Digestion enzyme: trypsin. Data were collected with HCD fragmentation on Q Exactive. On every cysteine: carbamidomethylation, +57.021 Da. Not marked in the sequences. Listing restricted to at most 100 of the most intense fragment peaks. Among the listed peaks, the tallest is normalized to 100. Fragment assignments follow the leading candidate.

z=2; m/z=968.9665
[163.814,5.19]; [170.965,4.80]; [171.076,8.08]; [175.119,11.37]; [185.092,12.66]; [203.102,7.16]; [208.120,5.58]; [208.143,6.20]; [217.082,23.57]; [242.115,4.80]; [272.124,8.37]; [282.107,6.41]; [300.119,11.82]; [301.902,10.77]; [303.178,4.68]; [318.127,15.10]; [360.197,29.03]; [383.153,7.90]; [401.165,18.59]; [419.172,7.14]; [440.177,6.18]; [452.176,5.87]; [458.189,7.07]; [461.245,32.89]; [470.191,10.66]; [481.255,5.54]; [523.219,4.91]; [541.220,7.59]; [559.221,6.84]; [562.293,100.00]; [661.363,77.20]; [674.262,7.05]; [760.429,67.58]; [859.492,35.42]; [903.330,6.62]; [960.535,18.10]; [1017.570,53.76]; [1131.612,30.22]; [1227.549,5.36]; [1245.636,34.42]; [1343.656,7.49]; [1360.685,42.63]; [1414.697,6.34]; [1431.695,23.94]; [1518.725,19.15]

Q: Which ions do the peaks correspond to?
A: 175.12 = y1 | 185.09 = internal TT-H2O | 203.10 = internal TT | 217.08 = b2 | 300.12 = b3-H2O | 303.18 = y3 | 318.13 = b3 | 360.20 = y4 | 401.17 = b4-H2O | 419.17 = b4 | 461.25 = y5 | 562.29 = y6 | 661.36 = y7 | 674.26 = b7-H2O | 760.43 = y8 | 859.49 = y9 | 903.33 = b9-NH3 | 960.54 = y10 | 1017.57 = y11 | 1131.61 = y12 | 1245.64 = y13 | 1343.66 = y14-NH3 | 1360.69 = y14 | 1414.70 = y15-NH3 | 1431.70 = y15 | 1518.73 = y16

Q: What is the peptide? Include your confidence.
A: {"TDTTSADNNGTVVVTTGGAR": "99%"}

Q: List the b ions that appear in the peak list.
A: b2, b3 and b4.

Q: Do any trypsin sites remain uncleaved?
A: No site was missed.